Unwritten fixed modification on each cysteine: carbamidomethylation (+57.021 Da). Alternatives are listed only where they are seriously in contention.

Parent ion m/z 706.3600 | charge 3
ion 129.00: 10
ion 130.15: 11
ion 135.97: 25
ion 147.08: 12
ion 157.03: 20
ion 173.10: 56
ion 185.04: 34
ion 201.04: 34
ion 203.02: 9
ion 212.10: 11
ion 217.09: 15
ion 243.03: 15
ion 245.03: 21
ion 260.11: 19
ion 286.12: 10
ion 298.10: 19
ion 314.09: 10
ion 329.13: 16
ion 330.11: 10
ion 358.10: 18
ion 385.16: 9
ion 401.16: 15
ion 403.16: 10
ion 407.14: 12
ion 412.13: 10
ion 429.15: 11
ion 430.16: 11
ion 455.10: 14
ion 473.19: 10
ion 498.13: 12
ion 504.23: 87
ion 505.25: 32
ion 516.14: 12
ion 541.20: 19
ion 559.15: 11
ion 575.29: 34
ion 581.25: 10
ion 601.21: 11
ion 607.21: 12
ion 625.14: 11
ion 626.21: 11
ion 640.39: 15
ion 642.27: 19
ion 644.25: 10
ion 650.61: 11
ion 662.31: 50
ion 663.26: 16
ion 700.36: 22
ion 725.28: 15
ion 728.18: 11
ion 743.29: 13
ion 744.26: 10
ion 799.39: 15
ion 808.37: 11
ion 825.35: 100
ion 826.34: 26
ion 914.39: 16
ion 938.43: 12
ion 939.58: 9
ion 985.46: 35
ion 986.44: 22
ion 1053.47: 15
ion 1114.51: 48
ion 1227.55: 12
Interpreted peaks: 147.08: y(1), 260.11: y(2), 407.14: y(3), 504.23: y(4), 575.29: y(5), 662.31: y(6), 825.35: y(7), 938.43: y(8), 1053.47: y(9), 201.04: b(2), 329.13: b(3), 430.16: b(4), 559.15: b(5), 728.18: b(13) 2+, 129.00: y(1)-H2O, 808.37: y(7)-NH3, 412.13: b(4)-H2O, 541.20: b(5)-H2O, 642.27: b(6)-H2O, 743.29: b(7)-H2O, 473.19: b(9)-H2O 2+, 581.25: b(11)-H2O 2+, 173.10: a(2), 700.36: precursor-H2O 3+, 135.97: immonium Y, 505.25: y(4) M+1, 663.26: y(6) M+1, 826.34: y(7) M+1
Possible identities:
* TVQTETTTTTDIYSAPFIK - secure
Mods: none; Calculated monoisotopic mass: 2116.0576 Da; Error: +0.3 ppm; Share of listed intensity explained: 56%; Bond coverage: 13 of 18; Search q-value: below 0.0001; Protein: ORF2 (Tery_4141, Q9KJL5); Taxon: Trichodesmium erythraeum

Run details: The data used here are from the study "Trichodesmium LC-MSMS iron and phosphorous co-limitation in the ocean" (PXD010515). The sample was taken from Trichodesmium erythraeum IMS101. Conditions of this sample: strain: IMS101. The digestion used trypsin. Tandem mass spectra were obtained on Orbitrap Fusion. MS2 resolution: low (0.5 m/z tolerance).